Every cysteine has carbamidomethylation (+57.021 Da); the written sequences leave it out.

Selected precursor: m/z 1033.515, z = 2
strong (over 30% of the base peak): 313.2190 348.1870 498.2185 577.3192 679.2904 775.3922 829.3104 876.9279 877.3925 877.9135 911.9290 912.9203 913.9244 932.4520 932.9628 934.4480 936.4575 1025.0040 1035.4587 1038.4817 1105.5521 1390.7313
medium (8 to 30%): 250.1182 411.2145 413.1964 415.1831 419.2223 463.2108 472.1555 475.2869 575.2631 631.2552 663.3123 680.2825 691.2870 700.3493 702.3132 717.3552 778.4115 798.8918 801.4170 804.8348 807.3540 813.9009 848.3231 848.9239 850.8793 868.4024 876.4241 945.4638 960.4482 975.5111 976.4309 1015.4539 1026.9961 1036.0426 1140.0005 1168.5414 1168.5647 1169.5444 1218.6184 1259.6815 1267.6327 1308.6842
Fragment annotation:
348.1870  y4
463.2108  y5 +D
679.2904  y7 +SE
807.3540  y8 +Q
1168.5414  y11 +TFL
1267.6327  y12 +V
877.3925  y16^2
912.9203  y17^2 +A
313.2190  b3 +KLA
1259.6815  b11
960.4482  b18^2
868.4024  y16-H2O^2
1025.0040  precursor-NH3^2
1169.5444  y11 M+1
Candidates:
1. KLAPQCTVTFLQSEDGSGK (99%)
Elemental formula: C88H144N24O31S
Calculated monoisotopic mass: 2065.0150 Da
Intensity explained: 26%
Bond coverage: 9 of 18
Protein match: Hexokinase-3 (Hk3, Q3TRM8)
Precursor neutral mass: 2065.015 Da
Residues the ladder does not order: K1-L2, P4-T7, T9-L11, S13-E14, G16-G18

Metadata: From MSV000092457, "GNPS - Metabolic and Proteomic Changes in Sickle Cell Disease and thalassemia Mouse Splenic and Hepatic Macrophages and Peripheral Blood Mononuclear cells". The sample comes from Mus musculus. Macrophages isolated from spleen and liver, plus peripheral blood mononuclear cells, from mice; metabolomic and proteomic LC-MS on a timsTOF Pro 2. Conditions of this sample: material: spleen macrophages; health: beta-thalassemia; genotype: Hbbth3/+ (heterozygous beta1/beta2 globin deletion). Digestion protease: trypsin. Recorded on timsTOF Pro 2.